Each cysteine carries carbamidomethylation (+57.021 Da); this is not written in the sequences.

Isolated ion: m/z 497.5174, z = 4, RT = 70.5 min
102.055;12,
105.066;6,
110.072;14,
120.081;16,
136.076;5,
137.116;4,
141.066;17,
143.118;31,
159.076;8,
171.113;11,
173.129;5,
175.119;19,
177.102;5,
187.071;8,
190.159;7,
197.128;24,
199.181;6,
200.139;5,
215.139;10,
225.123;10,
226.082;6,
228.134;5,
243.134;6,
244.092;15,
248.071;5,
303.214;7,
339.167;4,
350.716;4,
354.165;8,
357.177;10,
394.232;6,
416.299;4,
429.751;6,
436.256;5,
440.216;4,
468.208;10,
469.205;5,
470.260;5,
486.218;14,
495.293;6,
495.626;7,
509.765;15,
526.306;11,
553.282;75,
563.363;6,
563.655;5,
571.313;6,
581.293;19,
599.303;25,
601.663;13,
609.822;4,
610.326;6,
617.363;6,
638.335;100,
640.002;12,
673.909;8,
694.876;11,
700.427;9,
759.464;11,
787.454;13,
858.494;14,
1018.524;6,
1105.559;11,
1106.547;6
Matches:
#1 ELENLIGISCASHFLKR - firm
Mods: only the fixed ones | Theoretical neutral mass: 1986.0357 Da | Precursor error: +2.4 ppm | Matched intensity: 77% | Protein's organism: Homo sapiens
Peak assignments: 102.06 [a1], 110.07 [immonium H], 120.08 [immonium F], 141.07 [internal AS-H2O], 143.12 [internal IG-CO], 159.08 [internal AS], 171.11 [internal IG], 175.12 [y1], 200.14 [y3-NH3 2+], 215.14 [a2], 225.12 [b2-H2O], 226.08 [internal EN-H2O], 228.13 [internal NL], 243.13 [b2], 244.09 [internal EN], 248.07 [internal SC], 303.21 [y2], 339.17 [internal LEN-H2O], 350.72 [y5 2+], 354.17 [b3-H2O], 357.18 [internal LEN], 394.23 [y6 2+], 416.30 [y3], 429.75 [y7 2+], 468.21 [b4-H2O], 470.26 [internal LENL], 486.22 [b4], 509.77 [y8 2+], 553.28 [y9 2+], 563.36 [y4], 581.29 [b5-H2O], 599.30 [b5], 609.82 [y10 2+], 610.33 [y10 2+ iso1], 638.34 [y11 2+], 694.88 [y12 2+], 700.43 [y5], 787.45 [y6], 858.49 [y7], 1018.52 [y8], 1105.56 [y9]

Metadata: The sample analysed here came from Homo sapiens. Conditions of this sample: extract: whole proteome; method: triplex SILAC (light/medium/heavy), basic reversed-phase fractionation, Q Exactive; silac mix: light DMSO, medium lenalidomide 1 uM, heavy lenalidomide 10 uM; fraction: 01. Proteins were cut into peptides with trypsin. Fragment ions were generated by HCD.